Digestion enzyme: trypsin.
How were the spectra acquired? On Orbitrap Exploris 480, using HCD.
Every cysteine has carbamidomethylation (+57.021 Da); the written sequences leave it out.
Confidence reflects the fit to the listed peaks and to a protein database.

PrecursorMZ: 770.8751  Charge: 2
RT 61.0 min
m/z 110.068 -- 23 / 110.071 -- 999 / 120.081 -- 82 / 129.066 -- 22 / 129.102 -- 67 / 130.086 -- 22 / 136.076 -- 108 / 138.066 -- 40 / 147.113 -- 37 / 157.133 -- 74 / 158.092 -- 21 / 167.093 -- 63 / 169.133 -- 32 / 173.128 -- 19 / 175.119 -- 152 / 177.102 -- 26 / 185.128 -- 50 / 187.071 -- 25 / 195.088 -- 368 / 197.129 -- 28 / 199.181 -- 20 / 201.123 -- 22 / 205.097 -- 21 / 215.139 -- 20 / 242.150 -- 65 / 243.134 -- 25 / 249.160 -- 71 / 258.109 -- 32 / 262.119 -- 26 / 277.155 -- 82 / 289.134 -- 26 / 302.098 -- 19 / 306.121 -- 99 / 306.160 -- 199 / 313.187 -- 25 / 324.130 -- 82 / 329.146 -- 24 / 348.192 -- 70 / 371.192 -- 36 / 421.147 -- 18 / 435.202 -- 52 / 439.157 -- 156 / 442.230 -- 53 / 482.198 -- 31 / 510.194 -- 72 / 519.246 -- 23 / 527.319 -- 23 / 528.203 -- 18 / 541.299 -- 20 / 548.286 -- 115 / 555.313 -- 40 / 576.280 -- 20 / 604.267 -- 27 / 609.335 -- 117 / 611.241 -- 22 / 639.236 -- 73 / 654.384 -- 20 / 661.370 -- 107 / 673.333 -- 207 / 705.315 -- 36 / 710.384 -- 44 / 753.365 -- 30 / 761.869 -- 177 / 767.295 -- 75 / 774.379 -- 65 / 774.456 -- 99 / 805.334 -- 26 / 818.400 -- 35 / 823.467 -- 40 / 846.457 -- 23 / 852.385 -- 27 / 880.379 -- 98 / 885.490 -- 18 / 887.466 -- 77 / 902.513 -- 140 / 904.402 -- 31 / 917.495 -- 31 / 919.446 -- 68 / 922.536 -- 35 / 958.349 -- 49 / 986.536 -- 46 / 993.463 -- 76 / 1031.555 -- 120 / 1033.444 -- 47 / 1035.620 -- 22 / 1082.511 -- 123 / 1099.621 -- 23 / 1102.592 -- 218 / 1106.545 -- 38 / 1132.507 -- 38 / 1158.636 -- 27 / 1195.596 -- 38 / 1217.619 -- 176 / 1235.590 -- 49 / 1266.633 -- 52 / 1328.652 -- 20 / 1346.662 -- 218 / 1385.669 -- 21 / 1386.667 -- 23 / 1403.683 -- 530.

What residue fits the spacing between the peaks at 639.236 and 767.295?
A residue mass of 128.059, that of glutamine (Q), matches the observed gap of 128.059.

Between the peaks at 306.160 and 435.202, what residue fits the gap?
Difference 129.042, in line with glutamate (E) (residue mass 129.043).

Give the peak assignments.
175.119 y1 +R, 306.160 y2 +M, 435.202 y3 +E, 548.286 y4 +L, 661.370 y5 +I, 774.456 y6 +L, 902.513 y7 +Q, 1031.555 y8 +E, 1102.592 y9 +A, 1217.619 y10 +D, 1346.662 y11 +E, 1403.683 y12 +G, 195.088 b2 +HG, 324.130 b3 +E, 439.157 b4 +D, 510.194 b5 +A, 639.236 b6 +E, 767.295 b7 +Q, 880.379 b8 +L, 993.463 b9 +I, 1106.545 b10 +L, 1235.590 b11 +E, 158.092 y1-NH3, 289.134 y2-NH3, 885.490 y7-NH3, 1328.652 y11-H2O, 1385.669 y12-H2O, 1386.667 y12-NH3, 306.121 b3-H2O, 421.147 b4-H2O, 167.093 a2, 482.198 a5, 611.241 a6, 852.385 a8, 761.869 precursor-H2O++, 187.071 internal GE, 215.139 internal LE-CO, 242.150 internal QL, 243.134 internal LE, 258.109 internal EQ, 302.098 internal GED, 329.146 internal AEQ, 371.192 internal EQL, 442.230 internal AEQL, 110.071 H immonium

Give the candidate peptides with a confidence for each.
HGEDAEQLILEMR
Est. probability: 0.99
Further peaks fit a co-eluting peptide: GFGFVEVEDEDAAR, 2+, precursor 770.85. Ions: 205.097 b2, 262.119 b3, 805.334 y7, 904.402 y8, 1033.444 y9, 1132.507 y10